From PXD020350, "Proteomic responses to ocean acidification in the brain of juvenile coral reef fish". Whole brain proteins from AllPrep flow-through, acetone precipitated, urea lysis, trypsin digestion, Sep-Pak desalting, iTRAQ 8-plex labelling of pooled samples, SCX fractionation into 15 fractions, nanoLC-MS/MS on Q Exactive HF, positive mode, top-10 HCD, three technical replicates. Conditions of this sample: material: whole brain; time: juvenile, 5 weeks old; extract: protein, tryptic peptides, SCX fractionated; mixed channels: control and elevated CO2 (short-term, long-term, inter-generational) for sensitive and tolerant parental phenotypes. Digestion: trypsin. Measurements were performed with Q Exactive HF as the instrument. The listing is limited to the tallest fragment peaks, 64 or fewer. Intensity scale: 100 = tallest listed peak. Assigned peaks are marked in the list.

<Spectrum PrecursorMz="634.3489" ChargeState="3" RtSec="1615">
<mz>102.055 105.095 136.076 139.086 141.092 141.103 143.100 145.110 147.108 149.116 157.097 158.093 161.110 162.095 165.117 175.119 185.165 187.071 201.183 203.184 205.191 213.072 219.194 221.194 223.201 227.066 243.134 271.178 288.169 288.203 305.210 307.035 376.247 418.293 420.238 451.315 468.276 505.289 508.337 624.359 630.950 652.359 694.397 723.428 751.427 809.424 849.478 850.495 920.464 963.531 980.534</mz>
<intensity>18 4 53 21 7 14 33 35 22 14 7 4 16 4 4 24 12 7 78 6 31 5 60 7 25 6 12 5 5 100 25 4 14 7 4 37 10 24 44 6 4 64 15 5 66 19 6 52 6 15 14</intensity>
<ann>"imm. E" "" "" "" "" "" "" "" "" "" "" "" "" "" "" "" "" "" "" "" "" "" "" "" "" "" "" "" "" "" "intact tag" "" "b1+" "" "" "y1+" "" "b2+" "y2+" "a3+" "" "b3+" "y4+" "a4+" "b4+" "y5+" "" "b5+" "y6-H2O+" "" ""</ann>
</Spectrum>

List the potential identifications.
[+304.2054]-AEFVVIEDGEGK[+304.2054], 0.90